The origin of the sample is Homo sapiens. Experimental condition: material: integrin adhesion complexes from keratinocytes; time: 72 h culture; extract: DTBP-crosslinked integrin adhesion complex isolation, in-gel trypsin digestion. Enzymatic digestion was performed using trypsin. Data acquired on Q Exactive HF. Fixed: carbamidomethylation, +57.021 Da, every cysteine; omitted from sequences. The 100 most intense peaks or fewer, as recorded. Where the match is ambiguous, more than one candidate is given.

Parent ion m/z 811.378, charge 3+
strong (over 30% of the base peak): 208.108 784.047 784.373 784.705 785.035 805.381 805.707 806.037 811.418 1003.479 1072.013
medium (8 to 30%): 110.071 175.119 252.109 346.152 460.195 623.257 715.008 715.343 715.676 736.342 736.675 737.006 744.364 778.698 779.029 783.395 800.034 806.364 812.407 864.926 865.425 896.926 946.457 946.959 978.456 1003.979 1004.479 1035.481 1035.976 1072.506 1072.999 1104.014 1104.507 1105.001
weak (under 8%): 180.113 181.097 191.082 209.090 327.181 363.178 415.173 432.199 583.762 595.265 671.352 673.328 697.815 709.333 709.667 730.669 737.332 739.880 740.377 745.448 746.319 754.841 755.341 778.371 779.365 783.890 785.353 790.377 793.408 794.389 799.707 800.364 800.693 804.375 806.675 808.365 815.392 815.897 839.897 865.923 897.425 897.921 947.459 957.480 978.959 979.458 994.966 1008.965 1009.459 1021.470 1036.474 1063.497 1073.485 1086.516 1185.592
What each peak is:
immonium H 110.071
y(1) 175.119
b(2)-H2O 208.108
b(2)-NH3 209.090
b(3)-NH3 346.152
b(3) 363.178
internal-HNY 415.173
b(4)-NH3 460.195
b(9)-NH3^2 583.762
b(5)-NH3 623.257
y(7)-CH4SO 673.328
b(11)-NH3^2 697.815
y(19)^3 736.342
y(19)^3 isotope 736.675
y(19)^3 2nd isotope 737.006
y(8)-CH4SO 744.364
b(12)-NH3^2 754.841
b(12)-NH3^2 isotope 755.341
y(15)-CH4SO^2 783.395
y(15)-CH4SO^2 isotope 783.890
b(13)-NH3^2 804.375
parent-H2O^3 805.381
y(8) 808.365
y(15)^2 815.392
y(15)^2 isotope 815.897
b(14)-NH3^2 839.897
y(16)-CH4SO^2 864.926
y(16)-CH4SO^2 isotope 865.425
y(16)-CH4SO^2 2nd isotope 865.923
y(16)^2 896.926
y(16)^2 isotope 897.425
y(16)^2 2nd isotope 897.921
y(17)-CH4SO^2 946.457
y(17)-CH4SO^2 isotope 946.959
y(17)-CH4SO^2 2nd isotope 947.459
y(10)-CH4SO 957.480
y(17)^2 978.456
y(17)^2 isotope 978.959
y(17)^2 2nd isotope 979.458
y(18)-CH4SO^2 1003.479
y(18)-CH4SO^2 isotope 1003.979
y(18)-CH4SO^2 2nd isotope 1004.479
y(10) 1021.470
y(18)^2 1035.481
y(18)^2 isotope 1035.976
y(18)^2 2nd isotope 1036.474
y(19)-CH4SO^2 1072.013
y(19)-CH4SO^2 isotope 1072.506
y(19)-CH4SO^2 2nd isotope 1072.999
y(11)-CH4SO 1086.516
y(19)^2 1104.014
y(19)^2 isotope 1104.507
y(19)^2 2nd isotope 1105.001
y(12)-CH4SO 1185.592
What it could be:
* QPHNYYSHRVENVASSSGPM[+15.9949]R | very high, 99%
Molecular formula: C102H154N34O34S; Share of listed intensity explained: 46%; Bonds covered: 8 of 20; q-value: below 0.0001; Protein: Laminin subunit beta-3 (LAMB3, Q13751); Location: 73-93; Species: Homo sapiens; Observed mass: 2431.112 Da; Stretches of unproven order: Q1-P2, S7-E11, N12-V13, A14-M20